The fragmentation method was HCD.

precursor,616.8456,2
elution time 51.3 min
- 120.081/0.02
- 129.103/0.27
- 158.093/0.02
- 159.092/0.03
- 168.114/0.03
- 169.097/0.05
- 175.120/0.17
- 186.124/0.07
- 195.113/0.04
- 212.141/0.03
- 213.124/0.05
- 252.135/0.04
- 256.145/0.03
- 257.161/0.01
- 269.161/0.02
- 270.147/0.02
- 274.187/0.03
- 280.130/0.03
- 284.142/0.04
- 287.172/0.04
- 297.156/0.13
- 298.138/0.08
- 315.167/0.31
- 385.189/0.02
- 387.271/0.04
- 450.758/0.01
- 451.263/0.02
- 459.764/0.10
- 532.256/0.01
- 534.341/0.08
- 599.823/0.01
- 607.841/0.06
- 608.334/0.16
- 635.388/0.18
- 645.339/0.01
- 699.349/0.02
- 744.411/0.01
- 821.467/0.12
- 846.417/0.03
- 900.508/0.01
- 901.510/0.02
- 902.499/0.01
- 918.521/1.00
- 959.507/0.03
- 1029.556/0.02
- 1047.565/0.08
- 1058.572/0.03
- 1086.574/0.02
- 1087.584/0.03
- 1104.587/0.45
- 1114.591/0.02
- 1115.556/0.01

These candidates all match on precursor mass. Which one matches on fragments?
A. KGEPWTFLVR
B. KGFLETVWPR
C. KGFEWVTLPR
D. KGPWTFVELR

(A)

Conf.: 99%
Fragment annotation: 120.08 immonium F, 158.09 y1-17, 159.09 immonium W, 168.11 b2-18, 169.10 b2-17, 175.12 y1, 186.12 b2, 256.15 internal-PW-28, 257.16 y2-17, 274.19 y2, 284.14 internal-PW, 287.17 a3, 297.16 b3-18, 298.14 b3-17, 315.17 b3, 385.19 internal-PWT, 387.27 y3, 450.76 y7-18(2+), 459.76 y7(2+), 532.26 internal-PWTF, 534.34 y4, 607.84 parent-18(2+), 608.33 parent-17(2+), 635.39 y5, 645.34 internal-PWTFL, 699.35 b6, 744.41 internal-PWTFLV, 821.47 y6, 846.42 b7, 900.51 y7-18, 918.52 y7, 959.51 b8, 1029.56 y8-18, 1047.57 y8, 1058.57 b9, 1086.57 y9-18, 1087.58 y9-18 isotope, 1104.59 y9